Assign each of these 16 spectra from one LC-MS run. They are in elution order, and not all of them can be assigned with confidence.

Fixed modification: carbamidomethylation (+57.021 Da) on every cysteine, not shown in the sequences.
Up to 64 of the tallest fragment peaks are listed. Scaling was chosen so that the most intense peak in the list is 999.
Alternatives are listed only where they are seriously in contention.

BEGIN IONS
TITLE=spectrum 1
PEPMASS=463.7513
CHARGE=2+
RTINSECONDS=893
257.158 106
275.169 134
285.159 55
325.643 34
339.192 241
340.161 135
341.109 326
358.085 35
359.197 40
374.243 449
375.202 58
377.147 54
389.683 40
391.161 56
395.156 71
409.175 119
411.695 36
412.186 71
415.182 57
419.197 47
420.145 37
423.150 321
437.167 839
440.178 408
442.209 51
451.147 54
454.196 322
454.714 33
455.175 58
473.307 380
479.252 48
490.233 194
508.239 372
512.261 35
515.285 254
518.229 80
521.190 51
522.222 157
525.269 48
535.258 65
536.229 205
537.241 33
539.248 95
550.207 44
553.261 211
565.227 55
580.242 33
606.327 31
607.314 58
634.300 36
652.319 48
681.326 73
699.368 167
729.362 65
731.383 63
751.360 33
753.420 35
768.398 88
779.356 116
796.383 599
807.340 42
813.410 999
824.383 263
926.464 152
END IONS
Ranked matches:
#1 LD[Dehydrated]QDVVQK (confidence 85%)
What each peak is: {"y2-H2O": 257.158, "y2": 275.169, "int D[Dehydrated]QD": 341.109, "y3": 374.243, "b4-NH3": 437.167, "int D[Dehydrated]QDV": 440.178, "b4": 454.196, "y4": 473.307, "a5": 525.269, "b5-H2O": 535.258, "b5-NH3": 536.229, "b5": 553.261, "b6": 652.319, "y6-NH3": 699.368, "y7-NH3": 796.383, "y7": 813.410}

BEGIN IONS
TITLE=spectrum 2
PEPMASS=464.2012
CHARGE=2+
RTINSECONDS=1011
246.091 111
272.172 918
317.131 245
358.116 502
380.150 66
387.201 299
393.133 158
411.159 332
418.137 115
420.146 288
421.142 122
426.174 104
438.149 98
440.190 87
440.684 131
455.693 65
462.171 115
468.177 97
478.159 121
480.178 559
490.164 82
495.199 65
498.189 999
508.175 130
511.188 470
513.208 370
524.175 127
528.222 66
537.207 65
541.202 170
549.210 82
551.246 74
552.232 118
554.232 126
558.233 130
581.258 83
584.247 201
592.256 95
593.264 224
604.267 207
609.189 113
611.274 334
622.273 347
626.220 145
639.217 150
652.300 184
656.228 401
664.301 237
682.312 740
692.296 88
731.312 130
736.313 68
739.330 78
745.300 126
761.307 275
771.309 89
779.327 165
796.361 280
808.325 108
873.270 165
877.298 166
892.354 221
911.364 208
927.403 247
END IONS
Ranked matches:
#1 MNALSDPR with an aluminium ion in place of three protons (+23.958 Da); the site is not settled (confidence 90%)
What each peak is: {"b2": 246.091, "y2": 272.172, "b3": 317.131, "y3": 411.159, "parent-NH3++": 455.693, "y4-H2O": 480.178, "y4": 498.189, "y5-H2O": 593.264, "y5": 611.274, "b6": 656.228, "y6-H2O": 664.301, "y6": 682.312, "y7-NH3": 779.327, "y7": 796.361}

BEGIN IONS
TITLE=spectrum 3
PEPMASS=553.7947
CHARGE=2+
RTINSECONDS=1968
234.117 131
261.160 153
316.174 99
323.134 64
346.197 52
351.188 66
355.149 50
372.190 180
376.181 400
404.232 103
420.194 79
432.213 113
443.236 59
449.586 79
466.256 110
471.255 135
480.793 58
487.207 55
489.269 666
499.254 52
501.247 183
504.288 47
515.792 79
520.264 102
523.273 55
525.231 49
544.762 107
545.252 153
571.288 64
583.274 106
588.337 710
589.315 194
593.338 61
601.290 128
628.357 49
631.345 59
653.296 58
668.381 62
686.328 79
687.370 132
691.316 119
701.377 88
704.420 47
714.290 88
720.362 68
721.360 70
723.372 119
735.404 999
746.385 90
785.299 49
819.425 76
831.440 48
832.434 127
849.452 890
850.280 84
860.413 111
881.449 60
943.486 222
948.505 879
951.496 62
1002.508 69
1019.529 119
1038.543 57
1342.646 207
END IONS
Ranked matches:
#1 SAVNFVLN[Deamidated]NK (confidence 90%)
#2 SAVNFVLNN[Deamidated]K (confidence 10%)
What each peak is for the first candidate: {"y2": 261.160, "b4": 372.190, "y3": 376.181, "y8-NH3++": 466.256, "y4-H2O": 471.255, "y4": 489.269, "b5-H2O": 501.247, "y5": 588.337, "b6-NH3": 601.290, "y6": 735.404, "y7-NH3": 832.434, "y7": 849.452, "y8": 948.505}

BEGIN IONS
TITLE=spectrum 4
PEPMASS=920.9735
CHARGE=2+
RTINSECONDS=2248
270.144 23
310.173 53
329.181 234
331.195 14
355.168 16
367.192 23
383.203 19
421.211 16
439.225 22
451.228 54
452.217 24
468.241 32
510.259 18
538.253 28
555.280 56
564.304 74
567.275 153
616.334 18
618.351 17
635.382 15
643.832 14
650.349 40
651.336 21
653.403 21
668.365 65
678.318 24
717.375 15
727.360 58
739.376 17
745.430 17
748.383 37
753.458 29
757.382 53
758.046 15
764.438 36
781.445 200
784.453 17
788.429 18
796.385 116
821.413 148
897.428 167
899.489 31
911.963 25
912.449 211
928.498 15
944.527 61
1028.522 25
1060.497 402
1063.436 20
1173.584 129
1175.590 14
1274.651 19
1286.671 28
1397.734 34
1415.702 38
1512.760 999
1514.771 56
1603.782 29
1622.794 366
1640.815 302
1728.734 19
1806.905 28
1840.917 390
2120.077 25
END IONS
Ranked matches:
#1 SIQPELLYTTQGAEYK (confidence 99%)
What each peak is: {"y2": 310.173, "b3": 329.181, "y3-H2O": 421.211, "y3": 439.225, "y4": 510.259, "b5-NH3": 538.253, "b5": 555.280, "y5": 567.275, "int PELLY": 616.334, "y11++": 643.832, "b6-H2O": 650.349, "b6-NH3": 651.336, "b6": 668.365, "y6-NH3": 678.318, "y13-NH3++": 748.383, "b7": 781.445, "y7": 796.385, "y8": 897.428, "parent-H2O++": 911.963, "parent-NH3++": 912.449, "b8": 944.527, "b9-NH3": 1028.522, "y9": 1060.497, "y10": 1173.584, "b11": 1274.651, "y11": 1286.671, "y12": 1415.702, "y13": 1512.760, "y14-H2O": 1622.794, "y14": 1640.815}

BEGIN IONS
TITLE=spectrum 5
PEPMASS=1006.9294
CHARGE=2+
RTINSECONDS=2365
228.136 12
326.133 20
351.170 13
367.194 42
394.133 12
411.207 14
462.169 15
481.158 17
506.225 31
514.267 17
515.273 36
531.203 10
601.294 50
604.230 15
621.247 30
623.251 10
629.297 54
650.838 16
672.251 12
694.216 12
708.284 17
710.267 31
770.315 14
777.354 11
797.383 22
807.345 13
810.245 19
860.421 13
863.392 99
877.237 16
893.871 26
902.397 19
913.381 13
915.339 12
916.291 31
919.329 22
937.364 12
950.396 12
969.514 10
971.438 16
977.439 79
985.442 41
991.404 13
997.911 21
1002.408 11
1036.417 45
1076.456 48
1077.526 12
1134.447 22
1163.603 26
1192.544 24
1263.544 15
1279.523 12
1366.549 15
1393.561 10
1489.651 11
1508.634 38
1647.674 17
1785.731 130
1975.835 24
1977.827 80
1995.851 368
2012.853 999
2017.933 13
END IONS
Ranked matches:
#1 NIDYDSNDVNSFDFGYK (confidence 99%)
What each peak is: {"b2": 228.136, "b3-NH3": 326.133, "y3": 367.194, "int DYDS": 481.158, "b4": 506.225, "y4": 514.267, "b5-NH3": 604.230, "b5": 621.247, "y5": 629.297, "b6": 708.284, "y7": 863.392, "b8-H2O": 919.329, "b8": 937.364, "y8": 977.439, "parent-H2O++": 997.911, "b9": 1036.417, "b12-H2O": 1366.549, "y13-H2O": 1489.651, "y15": 1785.731, "parent": 2012.853}

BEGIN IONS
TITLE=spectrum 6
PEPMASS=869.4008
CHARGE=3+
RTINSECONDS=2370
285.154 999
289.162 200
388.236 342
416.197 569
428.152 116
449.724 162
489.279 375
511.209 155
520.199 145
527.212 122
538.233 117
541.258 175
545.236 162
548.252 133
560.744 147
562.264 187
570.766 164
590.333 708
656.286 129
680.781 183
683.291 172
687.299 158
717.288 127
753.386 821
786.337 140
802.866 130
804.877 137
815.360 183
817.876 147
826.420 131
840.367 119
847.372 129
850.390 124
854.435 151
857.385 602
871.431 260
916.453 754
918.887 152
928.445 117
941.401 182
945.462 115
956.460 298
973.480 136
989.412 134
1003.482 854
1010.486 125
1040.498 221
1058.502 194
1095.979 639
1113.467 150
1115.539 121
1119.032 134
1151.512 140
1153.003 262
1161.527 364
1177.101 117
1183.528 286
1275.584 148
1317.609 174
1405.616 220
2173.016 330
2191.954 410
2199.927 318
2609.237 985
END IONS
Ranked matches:
#1 NAVMPDGTAVTTMDAQSYYTTVGGR (confidence 99%)
What each peak is: {"b3": 285.154, "y3": 289.162, "y4": 388.236, "b4": 416.197, "y8-H2O++": 449.724, "y5": 489.279, "y6": 590.333, "y7": 753.386, "b8": 786.337, "b9-NH3": 840.367, "b9": 857.385, "y8": 916.453, "b10": 956.460, "y9": 1003.482, "y22-NH3++": 1153.003, "y22++": 1161.527, "y12": 1317.609, "y21-H2O": 2173.016}

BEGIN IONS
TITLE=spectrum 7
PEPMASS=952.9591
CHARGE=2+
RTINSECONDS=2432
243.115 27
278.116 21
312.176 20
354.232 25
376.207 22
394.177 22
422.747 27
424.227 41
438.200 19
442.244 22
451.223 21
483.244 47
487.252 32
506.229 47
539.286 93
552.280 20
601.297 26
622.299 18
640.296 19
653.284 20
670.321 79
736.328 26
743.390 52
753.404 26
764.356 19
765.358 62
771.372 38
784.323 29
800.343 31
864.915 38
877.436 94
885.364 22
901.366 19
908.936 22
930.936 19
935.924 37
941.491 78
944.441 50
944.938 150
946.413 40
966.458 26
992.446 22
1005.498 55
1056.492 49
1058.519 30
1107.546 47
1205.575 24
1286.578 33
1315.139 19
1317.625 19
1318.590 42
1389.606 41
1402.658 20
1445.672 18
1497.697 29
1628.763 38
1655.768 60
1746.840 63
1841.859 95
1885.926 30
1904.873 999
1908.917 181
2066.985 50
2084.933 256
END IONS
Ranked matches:
#1 ASTLSGANFDLGTMYQTK (confidence 90%)
What each peak is: {"y4": 539.286, "y5-NH3": 653.284, "y5": 670.321, "y6": 771.372, "y16-H2O++": 864.915, "y17-NH3++": 908.936, "y8": 941.491, "parent-NH3++": 944.441, "b10-H2O": 946.413, "y9": 1056.492, "y11": 1317.625, "y13": 1445.672, "y15-NH3": 1628.763, "y16": 1746.840}

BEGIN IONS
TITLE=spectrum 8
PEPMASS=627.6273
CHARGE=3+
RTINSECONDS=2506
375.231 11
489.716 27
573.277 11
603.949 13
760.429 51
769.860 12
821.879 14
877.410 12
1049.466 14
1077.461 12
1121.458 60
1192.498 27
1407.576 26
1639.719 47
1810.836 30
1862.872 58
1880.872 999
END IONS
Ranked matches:
#1 AGITGEYIYDATNVSLR plus a calcium ion in place of two protons (+37.947 Da), site not determined (confidence 40%)
What each peak is: {"y3": 375.231, "y16+++": 603.949, "y7": 760.429, "b10": 1121.458, "b11": 1192.498, "b13": 1407.576, "y14": 1639.719, "parent": 1880.872}

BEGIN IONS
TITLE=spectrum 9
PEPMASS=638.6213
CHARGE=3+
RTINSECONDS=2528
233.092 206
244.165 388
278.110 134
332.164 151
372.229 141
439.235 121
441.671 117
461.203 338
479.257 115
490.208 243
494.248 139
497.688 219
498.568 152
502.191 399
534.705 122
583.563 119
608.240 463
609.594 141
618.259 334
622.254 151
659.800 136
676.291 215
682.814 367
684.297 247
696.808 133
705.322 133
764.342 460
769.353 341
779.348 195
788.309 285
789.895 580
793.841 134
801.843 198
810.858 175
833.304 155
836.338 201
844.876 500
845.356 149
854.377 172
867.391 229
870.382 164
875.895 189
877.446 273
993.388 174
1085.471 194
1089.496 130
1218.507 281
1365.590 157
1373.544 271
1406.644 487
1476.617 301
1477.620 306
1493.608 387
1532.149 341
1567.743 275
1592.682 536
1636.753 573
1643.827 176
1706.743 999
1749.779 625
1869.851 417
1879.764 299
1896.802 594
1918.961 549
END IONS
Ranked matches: unassigned

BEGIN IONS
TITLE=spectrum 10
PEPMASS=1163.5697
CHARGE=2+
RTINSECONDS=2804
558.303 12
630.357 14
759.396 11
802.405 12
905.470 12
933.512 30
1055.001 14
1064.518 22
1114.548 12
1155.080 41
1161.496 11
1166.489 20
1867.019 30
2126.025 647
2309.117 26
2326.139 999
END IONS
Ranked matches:
#1 VTPPYSLFNN[Deamidated]INYGDLQNQK (confidence 30%)
#2 VTPPYSLFN[Deamidated]NINYGDLQNQK (confidence 30%)
#3 VTPPYSLFNNIN[Deamidated]YGDLQNQK (confidence 20%)
What each peak is for the first candidate: {"y5": 630.357, "y7": 802.405, "b8": 905.470, "y18-NH3++": 1055.001, "y18": 2126.025, "parent": 2326.139}

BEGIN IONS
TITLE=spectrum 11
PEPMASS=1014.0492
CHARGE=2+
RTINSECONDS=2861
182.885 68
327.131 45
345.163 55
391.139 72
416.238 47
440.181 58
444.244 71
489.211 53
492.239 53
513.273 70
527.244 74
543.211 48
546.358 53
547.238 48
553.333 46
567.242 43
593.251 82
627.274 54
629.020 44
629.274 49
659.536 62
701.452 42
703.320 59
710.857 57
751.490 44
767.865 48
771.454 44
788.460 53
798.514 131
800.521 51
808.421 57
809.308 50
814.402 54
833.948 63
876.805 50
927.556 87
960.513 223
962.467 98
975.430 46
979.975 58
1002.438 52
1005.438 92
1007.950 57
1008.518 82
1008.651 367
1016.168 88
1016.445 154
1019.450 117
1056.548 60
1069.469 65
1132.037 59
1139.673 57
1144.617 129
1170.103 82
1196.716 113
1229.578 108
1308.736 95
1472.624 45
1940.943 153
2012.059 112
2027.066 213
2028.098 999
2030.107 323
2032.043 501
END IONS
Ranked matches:
#1 VSGTVSDNAGMPLPGVSVLVK (confidence 85%)
What each peak is: {"b5": 444.244, "b6-H2O": 513.273, "y7": 701.452, "y8": 798.514, "b11-NH3": 1002.438, "y10": 1008.651, "b11": 1019.450, "y11": 1139.673, "y12": 1196.716, "b13": 1229.578}

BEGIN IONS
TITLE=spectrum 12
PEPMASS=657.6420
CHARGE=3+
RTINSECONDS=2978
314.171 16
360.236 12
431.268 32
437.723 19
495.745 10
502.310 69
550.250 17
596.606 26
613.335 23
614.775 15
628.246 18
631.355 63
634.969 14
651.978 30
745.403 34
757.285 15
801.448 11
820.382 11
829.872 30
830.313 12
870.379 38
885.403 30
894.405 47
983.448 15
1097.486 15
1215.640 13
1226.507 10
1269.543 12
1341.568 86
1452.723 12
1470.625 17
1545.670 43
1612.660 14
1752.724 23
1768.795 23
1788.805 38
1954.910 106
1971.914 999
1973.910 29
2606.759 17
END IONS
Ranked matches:
#1 WKTITLSDVELNAGENK with an iron(III) ion in place of three protons (+52.911 Da); the site is not settled (confidence 40%)
What each peak is: {"y8++": 437.723, "b5-NH3": 613.335, "b9": 1097.486, "b10": 1226.507, "y12": 1341.568}

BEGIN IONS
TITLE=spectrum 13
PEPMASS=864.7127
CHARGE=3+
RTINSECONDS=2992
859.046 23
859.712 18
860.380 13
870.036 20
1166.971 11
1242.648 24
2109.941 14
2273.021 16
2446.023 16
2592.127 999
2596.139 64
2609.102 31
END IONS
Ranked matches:
#1 GFDYGNNAMDINPEDIESVNVLK, carrying a calcium ion in place of two protons (+37.947 Da) at an undetermined site (confidence 40%)
What each peak is: {"parent-NH3+++": 859.046, "y11": 1242.648, "y19": 2109.941, "y20": 2273.021, "b22": 2446.023, "parent": 2592.127}

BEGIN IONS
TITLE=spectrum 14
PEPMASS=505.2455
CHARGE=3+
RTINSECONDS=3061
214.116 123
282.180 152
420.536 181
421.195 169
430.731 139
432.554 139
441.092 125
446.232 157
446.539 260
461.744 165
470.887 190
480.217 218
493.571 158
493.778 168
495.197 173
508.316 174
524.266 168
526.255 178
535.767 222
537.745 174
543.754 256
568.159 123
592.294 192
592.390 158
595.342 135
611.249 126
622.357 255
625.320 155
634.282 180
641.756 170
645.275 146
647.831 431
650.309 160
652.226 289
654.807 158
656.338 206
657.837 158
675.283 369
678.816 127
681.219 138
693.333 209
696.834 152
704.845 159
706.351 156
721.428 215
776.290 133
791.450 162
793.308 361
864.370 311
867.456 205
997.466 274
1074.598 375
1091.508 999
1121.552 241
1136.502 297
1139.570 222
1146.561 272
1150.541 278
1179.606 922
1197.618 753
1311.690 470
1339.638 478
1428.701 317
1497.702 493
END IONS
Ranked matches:
#1 SDNPDLLVNIFTK with a calcium ion in place of two protons (+37.947 Da) (unlocalised) (confidence 40%)
What each peak is: {"y4": 508.316, "y5": 622.357, "y11-NH3++": 647.831, "y11++": 656.338, "y12-H2O++": 704.845, "y6": 721.428, "b7": 793.308, "y10-H2O": 1179.606, "y10": 1197.618}

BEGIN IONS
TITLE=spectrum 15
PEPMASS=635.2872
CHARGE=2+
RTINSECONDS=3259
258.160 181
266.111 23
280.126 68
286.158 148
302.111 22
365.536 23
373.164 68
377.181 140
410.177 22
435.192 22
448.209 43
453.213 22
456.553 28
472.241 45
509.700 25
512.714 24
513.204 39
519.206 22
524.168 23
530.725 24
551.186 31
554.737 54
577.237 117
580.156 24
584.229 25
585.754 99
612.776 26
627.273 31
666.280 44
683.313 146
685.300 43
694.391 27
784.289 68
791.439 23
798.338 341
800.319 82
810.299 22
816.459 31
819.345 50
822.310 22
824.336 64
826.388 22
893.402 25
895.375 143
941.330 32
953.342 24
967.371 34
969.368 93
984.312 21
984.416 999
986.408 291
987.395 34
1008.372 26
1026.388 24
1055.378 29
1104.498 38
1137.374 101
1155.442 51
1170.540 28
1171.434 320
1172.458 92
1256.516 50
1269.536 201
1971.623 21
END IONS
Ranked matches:
#1 VWWDVNAPNF and a sodium ion in place of a proton (+21.982 Da), position not fixed by the fragments (confidence 90%)
What each peak is: {"a2": 258.160, "y2": 280.126, "b2": 286.158, "y3": 377.181, "b3": 472.241, "y7": 798.338, "b7": 893.402, "y8": 984.416, "b9": 1104.498}

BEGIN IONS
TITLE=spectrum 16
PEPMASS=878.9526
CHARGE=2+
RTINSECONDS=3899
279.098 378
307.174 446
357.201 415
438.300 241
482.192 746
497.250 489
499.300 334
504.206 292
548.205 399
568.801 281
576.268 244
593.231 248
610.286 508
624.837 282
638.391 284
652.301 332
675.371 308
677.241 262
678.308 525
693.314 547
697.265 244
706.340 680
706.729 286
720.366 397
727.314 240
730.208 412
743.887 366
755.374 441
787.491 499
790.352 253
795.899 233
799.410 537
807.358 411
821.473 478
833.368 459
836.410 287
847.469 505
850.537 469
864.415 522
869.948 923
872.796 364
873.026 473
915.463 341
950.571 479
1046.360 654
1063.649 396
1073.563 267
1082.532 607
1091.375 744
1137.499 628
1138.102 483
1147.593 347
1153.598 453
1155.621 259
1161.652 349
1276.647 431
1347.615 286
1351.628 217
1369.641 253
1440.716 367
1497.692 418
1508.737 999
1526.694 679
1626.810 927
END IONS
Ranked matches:
#1 YDDAQTIYKDLLSVL (confidence 85%)
What each peak is: {"b2": 279.098, "b5": 593.231, "b6-NH3": 677.241, "b12++": 720.366, "b13-NH3++": 755.374, "y7": 787.491, "b7": 807.358, "parent-H2O++": 869.948, "y8": 950.571, "y9": 1063.649, "b13-H2O": 1508.737}

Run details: The material is from Flavobacterium johnsoniae. Outer membrane fractions of Flavobacterium johnsoniae wild type and lolA1 or lolB1 deletion strains grown in rich CYE medium were compared by label-free proteomics. The aim was to see which outer membrane proteins and lipoproteins, especially gliding and Type IX secretion components, depend on LolA1 and LolB1. The protease here was trypsin. The mass spectrometer used for acquisition was timsTOF Pro.